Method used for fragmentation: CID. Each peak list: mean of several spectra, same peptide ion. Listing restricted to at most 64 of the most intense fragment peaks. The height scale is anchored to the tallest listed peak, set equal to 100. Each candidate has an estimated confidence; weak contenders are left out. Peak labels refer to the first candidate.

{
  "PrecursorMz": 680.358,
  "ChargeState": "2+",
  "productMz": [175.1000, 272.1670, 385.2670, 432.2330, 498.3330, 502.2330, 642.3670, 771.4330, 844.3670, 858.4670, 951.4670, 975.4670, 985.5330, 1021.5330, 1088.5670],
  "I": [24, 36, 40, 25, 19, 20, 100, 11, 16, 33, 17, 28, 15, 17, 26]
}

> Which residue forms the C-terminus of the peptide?
R, that is, arginine.

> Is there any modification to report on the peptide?
Yes: cyclisation to pyroglutamate on Q1 and carbamidomethylation on C5.

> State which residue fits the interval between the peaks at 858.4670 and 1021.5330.
The gap equals 163.0660 and corresponds to tyrosine (Y), which has a residue mass of 163.0633.

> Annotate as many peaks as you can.
272.1670	y2
385.2670	y3
498.3330	y4
858.4670	y7
1021.5330	y8
502.2330	b4
975.4670	b8
1088.5670	b9
844.3670	b7-H2O

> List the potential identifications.
Q[-17.0265]NIYC[+57.0215]SLILPR (prob. 99%)

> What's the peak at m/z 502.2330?
The ion at m/z 502.2330 is b4, corresponding to the first 4 residues (QNIY), charge 1+.

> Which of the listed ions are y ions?
y2, y3, y4, y7 and y8.